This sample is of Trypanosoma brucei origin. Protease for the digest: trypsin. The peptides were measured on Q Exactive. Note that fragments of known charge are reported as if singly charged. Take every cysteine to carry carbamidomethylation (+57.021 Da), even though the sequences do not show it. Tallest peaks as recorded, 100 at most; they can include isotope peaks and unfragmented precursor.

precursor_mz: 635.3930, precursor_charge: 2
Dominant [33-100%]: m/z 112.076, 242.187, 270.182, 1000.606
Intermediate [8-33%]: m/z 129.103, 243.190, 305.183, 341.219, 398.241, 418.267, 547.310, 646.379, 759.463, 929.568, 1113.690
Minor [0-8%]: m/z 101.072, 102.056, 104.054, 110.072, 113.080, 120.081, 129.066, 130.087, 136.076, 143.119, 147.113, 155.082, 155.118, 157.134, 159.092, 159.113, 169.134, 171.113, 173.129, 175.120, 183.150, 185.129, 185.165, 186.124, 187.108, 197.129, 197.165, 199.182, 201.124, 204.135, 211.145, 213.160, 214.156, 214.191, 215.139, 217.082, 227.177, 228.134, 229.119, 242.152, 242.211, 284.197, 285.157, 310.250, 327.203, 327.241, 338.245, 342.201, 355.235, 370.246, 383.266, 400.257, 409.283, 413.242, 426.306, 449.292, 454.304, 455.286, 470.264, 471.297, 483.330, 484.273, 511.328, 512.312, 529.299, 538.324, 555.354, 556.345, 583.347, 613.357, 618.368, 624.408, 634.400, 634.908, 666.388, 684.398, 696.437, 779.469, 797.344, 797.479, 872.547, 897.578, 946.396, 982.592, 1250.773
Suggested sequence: K[Formyl]LAGILVELTGK
Reliability: very likely, 90%
Also possible: -
Modifications: formylation on K1; Chemical formula: C58H104N14O17; Intensity explained: 74%; From protein: Bifunctional ligase/repressor BirA (birA, P06709); Observed mass: 1268.771 Da; Order taken from the database: none
What each peak is: 147.113 -> y1 | 204.135 -> y2 | 305.183 -> y3 | 418.267 -> y4 | 547.310 -> y5 | 646.379 -> y6 | 759.463 -> y7 | 872.547 -> y8 | 929.568 -> y9 | 1000.606 -> y10 | 1113.690 -> y11 | 270.182 -> b2 | 341.219 -> b3 | 398.241 -> b4 | 511.328 -> b5 | 624.408 -> b6 | 130.087 -> y1-17 | 186.124 -> y2-18 | 187.108 -> y2-17 | 400.257 -> y4-18 | 529.299 -> y5-18 | 982.592 -> y10-18 | 129.103 -> a1 | 242.187 -> a2 | 370.246 -> a4 | 483.330 -> a5 | 101.072 -> int(AG-28) | 129.066 -> int(AG) | 143.119 -> int(GI-28) | 157.134 -> int(LA-28) | 171.113 -> int(GI) | 185.129 -> int(LA) | 185.165 -> int(LV-28) | 197.129 -> int(LT-18) | 199.182 -> int(IL-28) | 201.124 -> int(VE-28) | 213.160 -> int(LV) | 215.139 -> int(LT) | 227.177 -> int(IL) | 229.119 -> int(VE) | 242.152 -> int(LAG) | 284.197 -> int(GIL) | 342.201 -> int(LVE) | 355.235 -> int(LAGI) | 383.266 -> int(GILV) | 455.286 -> int(ILVE) | 102.056 -> imm. E | 243.190 -> a2+i